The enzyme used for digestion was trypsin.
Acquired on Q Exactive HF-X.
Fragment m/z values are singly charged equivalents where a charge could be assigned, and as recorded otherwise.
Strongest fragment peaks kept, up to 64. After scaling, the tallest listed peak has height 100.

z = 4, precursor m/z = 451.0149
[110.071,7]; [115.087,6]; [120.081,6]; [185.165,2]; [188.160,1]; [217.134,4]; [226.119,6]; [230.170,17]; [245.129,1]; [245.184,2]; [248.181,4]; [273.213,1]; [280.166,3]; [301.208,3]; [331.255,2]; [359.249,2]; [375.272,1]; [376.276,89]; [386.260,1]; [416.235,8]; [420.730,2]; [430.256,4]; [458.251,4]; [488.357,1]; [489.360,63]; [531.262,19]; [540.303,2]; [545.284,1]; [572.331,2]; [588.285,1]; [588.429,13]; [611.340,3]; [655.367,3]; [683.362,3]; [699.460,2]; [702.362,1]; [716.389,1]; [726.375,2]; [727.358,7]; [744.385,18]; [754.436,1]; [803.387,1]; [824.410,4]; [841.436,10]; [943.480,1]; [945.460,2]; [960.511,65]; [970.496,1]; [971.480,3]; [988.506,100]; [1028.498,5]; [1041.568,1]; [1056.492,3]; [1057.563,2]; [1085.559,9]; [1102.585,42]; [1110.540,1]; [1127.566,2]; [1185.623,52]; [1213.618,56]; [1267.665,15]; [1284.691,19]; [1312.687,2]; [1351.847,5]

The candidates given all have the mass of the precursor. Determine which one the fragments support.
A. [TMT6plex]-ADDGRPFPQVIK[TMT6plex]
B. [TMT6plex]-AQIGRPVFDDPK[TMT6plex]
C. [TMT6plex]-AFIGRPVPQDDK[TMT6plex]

A

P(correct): 0.99
Annotated peaks:
ion	m/z
immonium F	120.081
int(PF-CO)	217.134
int(PQ)	226.119
cleaved tag	230.170
int(PF)	245.129
y2++	245.184
a1	273.213
b1	301.208
y1-NH3	359.249
y1	376.276
b2	416.235
int(GRPF)	458.251
y2	489.360
b3	531.262
b4	588.285
y3	588.429
y4-NH3	699.460
a5	716.389
b5-H2O	726.375
b5-NH3	727.358
b5	744.385
b6-NH3	824.410
b6	841.436
a7	960.511
b7-H2O	970.496
b7-NH3	971.480
b7	988.506
a8	1057.563
b8	1085.559
a9	1185.623
b9	1213.618
a10	1284.691
b10	1312.687